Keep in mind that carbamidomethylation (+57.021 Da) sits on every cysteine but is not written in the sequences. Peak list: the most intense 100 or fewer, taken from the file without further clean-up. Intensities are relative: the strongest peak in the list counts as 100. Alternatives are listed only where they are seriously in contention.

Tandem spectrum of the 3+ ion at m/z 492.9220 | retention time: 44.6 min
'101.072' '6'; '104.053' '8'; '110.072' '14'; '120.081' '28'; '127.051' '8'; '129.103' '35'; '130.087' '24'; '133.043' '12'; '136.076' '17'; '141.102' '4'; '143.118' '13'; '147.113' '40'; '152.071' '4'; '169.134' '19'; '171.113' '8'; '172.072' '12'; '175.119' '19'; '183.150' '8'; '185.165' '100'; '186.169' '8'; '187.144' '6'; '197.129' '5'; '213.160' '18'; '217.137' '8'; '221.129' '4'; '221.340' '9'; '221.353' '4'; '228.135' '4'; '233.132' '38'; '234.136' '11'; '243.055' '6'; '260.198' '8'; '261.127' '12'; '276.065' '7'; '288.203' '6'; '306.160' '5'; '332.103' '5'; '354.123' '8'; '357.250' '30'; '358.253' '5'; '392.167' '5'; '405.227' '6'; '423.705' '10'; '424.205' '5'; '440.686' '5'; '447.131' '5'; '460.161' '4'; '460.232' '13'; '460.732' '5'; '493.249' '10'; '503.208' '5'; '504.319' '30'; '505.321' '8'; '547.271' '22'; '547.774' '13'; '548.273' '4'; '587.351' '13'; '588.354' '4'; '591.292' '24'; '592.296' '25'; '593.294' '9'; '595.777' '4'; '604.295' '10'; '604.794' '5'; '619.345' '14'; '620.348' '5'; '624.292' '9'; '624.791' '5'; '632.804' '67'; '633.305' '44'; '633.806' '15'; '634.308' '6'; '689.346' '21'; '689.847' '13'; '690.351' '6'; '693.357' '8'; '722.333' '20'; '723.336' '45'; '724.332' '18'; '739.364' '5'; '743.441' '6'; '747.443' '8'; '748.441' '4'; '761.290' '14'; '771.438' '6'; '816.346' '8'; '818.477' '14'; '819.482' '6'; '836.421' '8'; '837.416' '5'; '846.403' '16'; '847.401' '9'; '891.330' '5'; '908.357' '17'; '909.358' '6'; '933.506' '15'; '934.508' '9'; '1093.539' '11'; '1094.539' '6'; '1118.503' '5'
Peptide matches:
#1 VIGNCDAKDFPIK: 0.99
Chemical formula: C65H105N17O20S
Mass error: -0.1 ppm
Intensity explained: 56%
Cleavages seen: 12 of 12
Measured neutral mass: 1475.744 Da
Fragment assignments: 147.113 = y1, 260.198 = y2, 357.250 = y3, 504.319 = y4, 619.345 = y5, 747.443 = y6, 818.477 = y7, 933.506 = y8, 1093.539 = y9, 547.271 = y9++, 604.295 = y10++, 632.804 = y11++, 689.346 = y12++, 213.160 = b2, 129.103 = y1-H2O, 130.087 = y1-NH3, 595.777 = y10-NH3++, 624.292 = y11-NH3++, 185.165 = a2, 143.118 = IG-CO internal, 171.113 = IG internal, 172.072 = GN internal, 276.065 = CD internal, 332.103 = GNC internal, 447.131 = GNCD internal, 120.081 = immonium F, 133.043 = immonium C(cam), 186.169 = a2 M+1, 358.253 = y3 M+1, 505.321 = y4 M+1, 547.774 = y9++ M+1, 548.273 = y9++ M+2, 604.794 = y10++ M+1, 620.348 = y5 M+1, 624.791 = y11-NH3++ M+1, 633.305 = y11++ M+1, 633.806 = y11++ M+2, 634.308 = y11++ M+3, 689.847 = y12++ M+1, 690.351 = y12++ M+2, 748.441 = y6 M+1, 819.482 = y7 M+1, 934.508 = y8 M+1, 1094.539 = y9 M+1
Likely also present: M[+15.9949]LMGEVMR (2+), giving 175.119 = y1, 261.127 = b2, 306.160 = y2, 392.167 = b3, 405.227 = y3, 591.292 = y5, 722.333 = y6

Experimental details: The sample was prepared from Homo sapiens. The sample: material: bladder tissue; method: LC-MS/MS, Q Exactive HF. Proteins were subjected to digestion with trypsin. MS2 fragmentation method: HCD.